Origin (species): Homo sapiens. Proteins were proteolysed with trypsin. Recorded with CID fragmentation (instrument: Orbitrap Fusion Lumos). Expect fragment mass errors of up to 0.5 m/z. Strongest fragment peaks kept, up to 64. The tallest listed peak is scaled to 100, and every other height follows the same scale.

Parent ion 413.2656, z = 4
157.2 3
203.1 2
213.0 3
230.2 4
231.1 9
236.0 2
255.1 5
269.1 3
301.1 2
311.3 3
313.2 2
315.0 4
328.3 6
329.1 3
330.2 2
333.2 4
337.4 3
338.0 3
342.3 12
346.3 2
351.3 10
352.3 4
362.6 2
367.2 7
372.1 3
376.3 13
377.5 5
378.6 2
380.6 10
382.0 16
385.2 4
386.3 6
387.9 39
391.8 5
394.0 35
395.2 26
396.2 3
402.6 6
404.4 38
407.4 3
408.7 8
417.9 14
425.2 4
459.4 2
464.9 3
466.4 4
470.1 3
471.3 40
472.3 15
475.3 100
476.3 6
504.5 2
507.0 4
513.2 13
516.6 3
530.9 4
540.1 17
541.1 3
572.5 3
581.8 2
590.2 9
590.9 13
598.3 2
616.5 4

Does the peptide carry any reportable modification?
Yes, it bears a TMT 6/10/11-plex tag on K2, a TMT 6/10/11-plex tag on K7 and a TMT 6/10/11-plex tag on K8.

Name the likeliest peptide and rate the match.
IK[TMT6plex]TEDTK[TMT6plex]K[TMT6plex], confident, 99%

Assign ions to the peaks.
342.3: b4-H2O++; 351.3: b4++; 376.3: y1; 394.0: y6+++; 408.7: b5++; 417.9: y3++; 471.3: b2; 472.3: b2 iso1; 475.3: y4++; 513.2: y7+++; 540.1: y5++; 572.5: b3; 590.2: y6++

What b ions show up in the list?
b2, b3, b4 and b5.